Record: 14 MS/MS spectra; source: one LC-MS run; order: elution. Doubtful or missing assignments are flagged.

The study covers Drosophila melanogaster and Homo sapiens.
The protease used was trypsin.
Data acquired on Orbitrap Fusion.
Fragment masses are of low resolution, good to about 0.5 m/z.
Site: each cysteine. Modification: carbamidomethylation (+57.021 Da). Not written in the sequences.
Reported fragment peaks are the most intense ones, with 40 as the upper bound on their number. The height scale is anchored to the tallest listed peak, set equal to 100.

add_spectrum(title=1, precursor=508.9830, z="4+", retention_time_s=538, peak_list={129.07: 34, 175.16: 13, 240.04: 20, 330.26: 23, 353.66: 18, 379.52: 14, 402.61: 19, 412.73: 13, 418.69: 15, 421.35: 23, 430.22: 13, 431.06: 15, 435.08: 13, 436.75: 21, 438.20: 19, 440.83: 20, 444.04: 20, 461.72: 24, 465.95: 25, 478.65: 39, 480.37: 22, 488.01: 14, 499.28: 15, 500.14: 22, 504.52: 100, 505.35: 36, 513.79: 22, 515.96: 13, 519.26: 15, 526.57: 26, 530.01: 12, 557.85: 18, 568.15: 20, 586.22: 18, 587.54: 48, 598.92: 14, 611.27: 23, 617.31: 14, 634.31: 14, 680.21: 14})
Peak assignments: y1 at 175.16, y3 at 431.06, y4 at 568.15, y7^2+ at 478.65, b2^2+ at 129.07, b5-NH3 at 634.31, b7^2+ or y6^2+ at 430.22, y9^2+ or b10^2+ at 587.54, precursor-H2O^4+ at 504.52
Interpretation: QQQEHAHMSPYQHQQR (90%)

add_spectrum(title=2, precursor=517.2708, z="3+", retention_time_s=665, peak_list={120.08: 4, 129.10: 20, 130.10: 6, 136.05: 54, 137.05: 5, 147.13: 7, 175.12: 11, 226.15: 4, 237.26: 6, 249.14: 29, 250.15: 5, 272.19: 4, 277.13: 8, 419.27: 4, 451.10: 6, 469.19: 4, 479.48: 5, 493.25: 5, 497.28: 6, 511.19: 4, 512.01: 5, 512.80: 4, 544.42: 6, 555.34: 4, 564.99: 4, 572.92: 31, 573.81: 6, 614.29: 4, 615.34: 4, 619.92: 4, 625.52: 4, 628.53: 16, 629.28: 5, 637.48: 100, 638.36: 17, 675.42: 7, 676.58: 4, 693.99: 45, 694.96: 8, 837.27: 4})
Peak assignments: y1 at 175.12, y9^2+ at 572.92, y10^2+ at 637.48, y11^2+ at 693.99, b2 at 277.13, y10-H2O^2+ at 628.53, a2 at 249.14, Imm-Y at 136.05
Interpretation: YLEGEREEQLKR (90%)

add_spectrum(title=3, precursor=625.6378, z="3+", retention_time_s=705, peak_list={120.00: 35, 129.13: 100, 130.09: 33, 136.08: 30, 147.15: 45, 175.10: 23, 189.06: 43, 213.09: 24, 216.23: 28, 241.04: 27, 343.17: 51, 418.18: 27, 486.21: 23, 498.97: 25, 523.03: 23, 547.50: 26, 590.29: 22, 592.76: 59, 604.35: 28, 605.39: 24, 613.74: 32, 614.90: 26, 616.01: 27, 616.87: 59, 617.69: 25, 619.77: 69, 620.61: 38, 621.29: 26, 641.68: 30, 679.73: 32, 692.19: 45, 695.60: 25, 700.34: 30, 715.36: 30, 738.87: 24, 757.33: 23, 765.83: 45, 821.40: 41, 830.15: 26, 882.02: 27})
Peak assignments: none
Interpretation: none found

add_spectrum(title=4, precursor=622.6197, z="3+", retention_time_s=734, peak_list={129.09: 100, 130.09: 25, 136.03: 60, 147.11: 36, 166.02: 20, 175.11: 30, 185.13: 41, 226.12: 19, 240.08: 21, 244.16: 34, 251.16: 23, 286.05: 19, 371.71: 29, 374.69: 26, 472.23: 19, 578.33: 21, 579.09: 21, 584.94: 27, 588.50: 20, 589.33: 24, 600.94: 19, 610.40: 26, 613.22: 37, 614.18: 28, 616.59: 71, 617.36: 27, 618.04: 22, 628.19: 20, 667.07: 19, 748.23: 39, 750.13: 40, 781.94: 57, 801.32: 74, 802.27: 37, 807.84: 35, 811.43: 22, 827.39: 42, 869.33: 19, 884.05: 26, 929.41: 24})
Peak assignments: none
Interpretation: no peptide assigned

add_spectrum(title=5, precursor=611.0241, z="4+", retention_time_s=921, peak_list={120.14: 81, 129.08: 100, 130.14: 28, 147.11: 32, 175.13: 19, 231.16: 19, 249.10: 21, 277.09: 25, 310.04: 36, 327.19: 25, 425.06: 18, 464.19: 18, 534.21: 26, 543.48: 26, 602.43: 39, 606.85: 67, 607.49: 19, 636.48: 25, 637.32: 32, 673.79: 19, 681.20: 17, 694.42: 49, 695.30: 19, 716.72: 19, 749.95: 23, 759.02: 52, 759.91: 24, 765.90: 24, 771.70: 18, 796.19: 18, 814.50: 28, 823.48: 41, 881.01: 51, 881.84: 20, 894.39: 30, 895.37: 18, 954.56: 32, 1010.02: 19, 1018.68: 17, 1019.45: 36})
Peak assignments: none
Interpretation: not identified

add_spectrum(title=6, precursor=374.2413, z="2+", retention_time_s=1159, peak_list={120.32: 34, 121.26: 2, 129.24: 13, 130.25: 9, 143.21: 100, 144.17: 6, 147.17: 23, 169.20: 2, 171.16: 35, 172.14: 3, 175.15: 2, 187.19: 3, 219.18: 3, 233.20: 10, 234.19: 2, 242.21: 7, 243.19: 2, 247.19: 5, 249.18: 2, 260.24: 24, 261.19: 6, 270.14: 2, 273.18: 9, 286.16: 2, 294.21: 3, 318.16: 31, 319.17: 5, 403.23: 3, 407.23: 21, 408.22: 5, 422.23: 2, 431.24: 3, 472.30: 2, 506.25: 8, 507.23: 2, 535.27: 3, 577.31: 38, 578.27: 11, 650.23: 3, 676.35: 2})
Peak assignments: y1 at 147.17, y2 at 260.24, y3 at 407.23, y5 at 577.31, b2 at 171.16, y1-H2O at 129.24, a2 at 143.21, Imm-F at 120.32, y3 iso1 at 408.22, y5 iso1 at 578.27
Interpretation: AVAVFLK (95%)

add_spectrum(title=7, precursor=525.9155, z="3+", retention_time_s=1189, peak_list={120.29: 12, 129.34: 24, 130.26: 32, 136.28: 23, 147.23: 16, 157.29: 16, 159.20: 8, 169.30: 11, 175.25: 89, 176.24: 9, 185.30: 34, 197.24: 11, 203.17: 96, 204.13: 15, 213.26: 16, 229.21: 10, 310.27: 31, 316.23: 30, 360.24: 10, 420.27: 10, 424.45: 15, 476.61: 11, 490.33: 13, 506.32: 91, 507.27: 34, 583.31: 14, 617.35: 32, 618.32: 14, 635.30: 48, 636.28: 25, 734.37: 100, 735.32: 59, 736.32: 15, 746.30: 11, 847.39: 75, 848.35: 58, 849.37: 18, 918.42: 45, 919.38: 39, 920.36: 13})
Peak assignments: y1 at 147.23, y3 at 420.27, y4 at 583.31, y5 at 746.30, y2-NH3 at 316.23, b2-NH3 at 197.24, Imm-Y at 136.28, Imm-W at 159.20
Interpretation: VNKPMEMYYSWK (90%)

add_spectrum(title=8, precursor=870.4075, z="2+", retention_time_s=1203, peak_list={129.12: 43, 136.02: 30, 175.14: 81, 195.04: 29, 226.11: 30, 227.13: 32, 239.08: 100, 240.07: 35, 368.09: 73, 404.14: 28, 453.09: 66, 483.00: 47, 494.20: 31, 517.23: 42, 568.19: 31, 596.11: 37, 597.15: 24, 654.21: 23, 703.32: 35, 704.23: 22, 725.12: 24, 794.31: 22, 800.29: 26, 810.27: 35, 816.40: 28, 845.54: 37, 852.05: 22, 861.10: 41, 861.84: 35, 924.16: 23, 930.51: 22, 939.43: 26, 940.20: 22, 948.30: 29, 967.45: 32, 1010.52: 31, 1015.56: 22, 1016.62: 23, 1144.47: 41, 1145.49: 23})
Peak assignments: y4 at 494.20, y5 at 654.21, y6 at 725.12, y9 at 1010.52, b4 at 404.14, b11 at 1015.56, y1-H2O at 129.12, a2 at 175.14, precursor-H2O^2+ at 861.10, Imm-Y at 136.02
Interpretation: MANSAAIAGEVACPYSK (70%); else something unlisted (30%)

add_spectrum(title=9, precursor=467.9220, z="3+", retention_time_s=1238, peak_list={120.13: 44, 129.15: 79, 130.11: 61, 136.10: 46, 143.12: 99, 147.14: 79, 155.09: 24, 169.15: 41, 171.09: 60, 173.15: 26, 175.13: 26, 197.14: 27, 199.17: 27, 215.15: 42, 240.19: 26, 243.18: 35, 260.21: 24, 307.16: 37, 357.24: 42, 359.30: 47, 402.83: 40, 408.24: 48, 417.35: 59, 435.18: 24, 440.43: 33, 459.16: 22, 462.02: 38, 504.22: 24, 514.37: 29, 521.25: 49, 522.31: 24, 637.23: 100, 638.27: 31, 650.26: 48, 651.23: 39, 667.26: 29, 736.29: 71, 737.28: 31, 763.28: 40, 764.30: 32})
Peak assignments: y1 at 147.14, y2 at 260.21, y3 at 357.24, y4 at 504.22, y5 at 667.26, y6^2+ at 402.83, y10^2+ at 637.23, b2-NH3 at 240.19, b8-H2O^2+ at 514.37, y1-H2O or b2^2+ at 129.15, precursor-H2O^3+ at 462.02, Imm-F at 120.13, Imm-Y at 136.10
Interpretation: QQEIVHYFPIK (90%)

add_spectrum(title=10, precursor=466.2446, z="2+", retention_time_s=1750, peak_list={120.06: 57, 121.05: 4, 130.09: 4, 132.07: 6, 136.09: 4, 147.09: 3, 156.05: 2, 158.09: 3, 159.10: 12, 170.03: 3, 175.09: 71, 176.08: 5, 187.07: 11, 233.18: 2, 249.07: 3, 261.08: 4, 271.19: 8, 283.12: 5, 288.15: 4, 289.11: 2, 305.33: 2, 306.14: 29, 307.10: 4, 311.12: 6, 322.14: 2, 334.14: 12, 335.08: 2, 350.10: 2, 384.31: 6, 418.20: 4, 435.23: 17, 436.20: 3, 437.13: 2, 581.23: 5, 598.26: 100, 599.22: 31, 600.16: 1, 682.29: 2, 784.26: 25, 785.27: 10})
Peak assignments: none
Interpretation: no reliable match

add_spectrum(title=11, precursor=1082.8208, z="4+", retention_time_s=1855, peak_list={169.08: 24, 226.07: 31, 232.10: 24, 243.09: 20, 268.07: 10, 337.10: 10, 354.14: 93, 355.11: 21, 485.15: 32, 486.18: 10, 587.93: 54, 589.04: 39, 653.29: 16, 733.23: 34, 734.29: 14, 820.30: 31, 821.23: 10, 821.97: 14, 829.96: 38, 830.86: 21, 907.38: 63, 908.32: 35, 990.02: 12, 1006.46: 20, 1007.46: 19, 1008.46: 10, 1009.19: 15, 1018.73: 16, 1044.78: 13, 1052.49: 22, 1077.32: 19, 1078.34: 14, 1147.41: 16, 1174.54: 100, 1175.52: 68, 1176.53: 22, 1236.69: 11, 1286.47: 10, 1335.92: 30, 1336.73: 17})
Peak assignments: none
Interpretation: none found

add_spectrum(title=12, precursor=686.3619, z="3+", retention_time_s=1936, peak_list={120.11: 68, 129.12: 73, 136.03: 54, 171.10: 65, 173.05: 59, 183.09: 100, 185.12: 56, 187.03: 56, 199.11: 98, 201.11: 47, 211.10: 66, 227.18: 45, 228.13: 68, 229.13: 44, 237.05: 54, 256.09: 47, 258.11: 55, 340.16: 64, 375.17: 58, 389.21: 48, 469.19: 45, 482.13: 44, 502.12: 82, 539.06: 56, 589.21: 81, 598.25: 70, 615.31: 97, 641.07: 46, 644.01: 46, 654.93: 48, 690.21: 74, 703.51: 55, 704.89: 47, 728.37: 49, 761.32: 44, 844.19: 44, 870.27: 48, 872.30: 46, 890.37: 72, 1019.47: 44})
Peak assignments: none
Interpretation: unassigned

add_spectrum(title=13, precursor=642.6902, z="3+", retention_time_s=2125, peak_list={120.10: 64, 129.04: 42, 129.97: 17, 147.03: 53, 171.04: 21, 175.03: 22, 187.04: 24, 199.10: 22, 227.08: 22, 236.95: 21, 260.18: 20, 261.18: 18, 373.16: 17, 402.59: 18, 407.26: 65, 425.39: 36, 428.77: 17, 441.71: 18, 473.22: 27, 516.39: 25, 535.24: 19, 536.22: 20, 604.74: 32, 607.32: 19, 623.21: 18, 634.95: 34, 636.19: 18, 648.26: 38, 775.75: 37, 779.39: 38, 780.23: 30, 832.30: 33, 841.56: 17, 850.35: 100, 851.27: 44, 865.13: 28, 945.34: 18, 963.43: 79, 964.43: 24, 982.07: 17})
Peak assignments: y1 at 147.03, y2 at 260.18, y3 at 407.26, y4 at 535.24, y5 at 648.26, y6 at 779.39, y1-H2O at 129.04, a5 at 536.22, a6 at 607.32, y7-H2O or b9-H2O at 832.30, y7 or b9 at 850.35, b10-H2O or y8-H2O at 945.34, y8 or b10 at 963.43, Imm-F at 120.10
Interpretation: SLHPEAGGTLLAMLQFLK (99%)

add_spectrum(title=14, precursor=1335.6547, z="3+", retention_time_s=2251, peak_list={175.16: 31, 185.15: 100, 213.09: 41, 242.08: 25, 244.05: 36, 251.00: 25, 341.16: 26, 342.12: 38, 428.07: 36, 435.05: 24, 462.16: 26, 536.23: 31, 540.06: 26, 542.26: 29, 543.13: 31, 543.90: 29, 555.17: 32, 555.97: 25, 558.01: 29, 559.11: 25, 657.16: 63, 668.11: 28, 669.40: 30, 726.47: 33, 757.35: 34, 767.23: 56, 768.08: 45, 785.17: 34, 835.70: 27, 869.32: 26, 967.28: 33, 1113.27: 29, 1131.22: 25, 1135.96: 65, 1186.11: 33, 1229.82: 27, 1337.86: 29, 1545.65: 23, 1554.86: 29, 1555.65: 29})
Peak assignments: y1 at 175.16, y4 at 536.23, y19^2+ at 1135.96, y20^2+ at 1186.11, y21^2+ at 1229.82, b2 at 213.09, b3 at 341.16, b5 at 542.26, b6 at 657.16, b8 at 785.17, b8-H2O at 767.23, a2 at 185.15, y19^3+ or a8 at 757.35, y27-NH3^2+ or y27-H2O^2+ at 1545.65
Interpretation: LVQNSDGALSYAINTSTVQLVDELHPLCDAEDITFR (90%)